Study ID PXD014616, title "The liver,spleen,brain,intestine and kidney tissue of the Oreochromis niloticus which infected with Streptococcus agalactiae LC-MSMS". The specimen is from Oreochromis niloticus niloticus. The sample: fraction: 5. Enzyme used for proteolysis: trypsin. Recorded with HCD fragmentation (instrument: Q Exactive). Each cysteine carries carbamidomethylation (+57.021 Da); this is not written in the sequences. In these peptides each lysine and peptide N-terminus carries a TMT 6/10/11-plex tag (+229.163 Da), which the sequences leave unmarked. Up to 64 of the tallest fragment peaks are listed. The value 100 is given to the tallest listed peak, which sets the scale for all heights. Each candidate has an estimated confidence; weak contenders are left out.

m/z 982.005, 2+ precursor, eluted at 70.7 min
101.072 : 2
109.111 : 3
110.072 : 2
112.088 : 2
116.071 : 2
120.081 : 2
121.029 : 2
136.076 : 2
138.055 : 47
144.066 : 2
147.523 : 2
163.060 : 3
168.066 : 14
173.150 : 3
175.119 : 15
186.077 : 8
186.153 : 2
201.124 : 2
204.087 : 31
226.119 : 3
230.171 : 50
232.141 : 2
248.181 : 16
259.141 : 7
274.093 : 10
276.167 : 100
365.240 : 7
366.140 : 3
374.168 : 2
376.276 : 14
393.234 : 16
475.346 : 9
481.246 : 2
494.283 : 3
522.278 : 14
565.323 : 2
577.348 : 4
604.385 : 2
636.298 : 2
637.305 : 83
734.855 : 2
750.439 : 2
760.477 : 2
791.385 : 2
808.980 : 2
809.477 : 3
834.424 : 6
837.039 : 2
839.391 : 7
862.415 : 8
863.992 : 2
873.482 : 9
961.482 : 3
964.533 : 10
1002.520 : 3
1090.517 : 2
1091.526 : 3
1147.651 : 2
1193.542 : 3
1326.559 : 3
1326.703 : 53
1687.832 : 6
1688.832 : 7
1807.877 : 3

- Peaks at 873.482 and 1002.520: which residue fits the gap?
  Observed difference: 129.038. Matching residue: glutamate (E). Residue mass: 129.043.

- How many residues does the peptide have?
  Its length is 17 residues.

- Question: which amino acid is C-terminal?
  The residue is arginine (R).

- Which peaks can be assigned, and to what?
  y1 +R 175.119; y2 +T 276.167; y9 873.482; y10 +E 1002.520; y14 1326.703; b1 +Y 393.234; b2 +E 522.278; b3 +D 637.305; b5 +PG 791.385; b6 +A 862.415; b7 +V 961.482; b8 +E 1090.517; b15 1687.832; y2-NH3 259.141; y3-NH3 374.168; a1 365.240; a2 494.283; a6 834.424; internal PGA 226.119; Imm-R-NH3 112.088; Imm-Y 136.076; whole tag 230.171; b8+i 1091.526; b15+i 1688.832

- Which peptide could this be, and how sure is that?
  1. YEDPGAVEGLAGALDTR (confidence 99%)

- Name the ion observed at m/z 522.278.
  m/z 522.278 represents b2, namely the first 2 residues (YE), charge 1+.

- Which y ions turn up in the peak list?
  y1, y2, y9, y10 and y14.

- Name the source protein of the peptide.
  Target of Myb protein 1 (LOC100695865, I3KRT0), residues 390 to 406.

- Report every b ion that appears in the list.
  b1, b2, b3, b5, b6, b7, b8 and b15.